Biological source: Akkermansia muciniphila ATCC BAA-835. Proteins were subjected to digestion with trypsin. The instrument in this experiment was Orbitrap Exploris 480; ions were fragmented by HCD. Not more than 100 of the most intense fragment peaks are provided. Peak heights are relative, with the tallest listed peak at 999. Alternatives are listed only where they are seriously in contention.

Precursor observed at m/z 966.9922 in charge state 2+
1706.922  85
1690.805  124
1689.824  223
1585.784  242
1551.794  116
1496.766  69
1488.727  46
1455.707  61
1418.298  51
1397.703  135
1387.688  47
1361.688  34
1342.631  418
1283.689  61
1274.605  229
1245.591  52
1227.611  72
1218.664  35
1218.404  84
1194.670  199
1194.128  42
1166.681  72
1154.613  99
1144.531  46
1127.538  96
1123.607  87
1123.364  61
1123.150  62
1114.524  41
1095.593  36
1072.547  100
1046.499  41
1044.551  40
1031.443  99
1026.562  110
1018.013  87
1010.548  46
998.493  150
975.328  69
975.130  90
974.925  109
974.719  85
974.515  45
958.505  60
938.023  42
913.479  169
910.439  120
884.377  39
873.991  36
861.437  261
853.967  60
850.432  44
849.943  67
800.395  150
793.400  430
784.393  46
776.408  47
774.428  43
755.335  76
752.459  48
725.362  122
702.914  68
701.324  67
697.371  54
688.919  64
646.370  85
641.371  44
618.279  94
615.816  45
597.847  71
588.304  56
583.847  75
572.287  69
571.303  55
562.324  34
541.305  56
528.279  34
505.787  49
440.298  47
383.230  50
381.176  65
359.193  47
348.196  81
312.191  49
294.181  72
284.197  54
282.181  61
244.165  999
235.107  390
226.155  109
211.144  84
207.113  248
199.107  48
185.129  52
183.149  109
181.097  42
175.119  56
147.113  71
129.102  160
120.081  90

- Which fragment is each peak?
  147.11 is y1+ +K | 244.17 is y2+ +P | 359.19 is y3+ +D | 861.44 is y7+ | 998.49 is y8+ +H | 1127.54 is y9+ +E | 1274.61 is y10+ +F | 1387.69 is y11+ +I | 1488.73 is y12+ +T | 1585.78 is y13+ +P | 793.40 is y13++ | 849.94 is y14++ +L | 235.11 is b2+ +SF | 348.20 is b3+ +L | 1072.55 is b9+ | 1689.82 is b14+ | 129.10 is y1-H2O+ | 226.16 is y2-H2O+ | 784.39 is y13-H2O++ | 528.28 is b5-H2O+ | 641.37 is b6-H2O+ | 207.11 is a2+ | 1044.55 is a9+ | 294.18 is internal LPT-H2O | 312.19 is internal LPT | 588.30 is internal PTIFE | 618.28 is internal PYEID | 725.36 is internal PTIFEH | 120.08 is Imm-F

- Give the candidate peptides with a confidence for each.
  SFLPTIFEHPYEIDPK
Posterior probability: 99%
Next best: none close
Another precursor seems to contribute: IARVPSKEEIAPIVNEQLIVEFYSR, charge 3, m/z 967.53; its peaks: 175.12 is y1+ | 185.13 is b2+ | 440.30 is b4+ | 572.29 is y4+ | 701.32 is y5+ | 800.40 is y6+ | 913.48 is y7+ | 1026.56 is y8+ | 1154.61 is y9+ | 1397.70 is y11+ | 1496.77 is y12+ | 1706.92 is y14+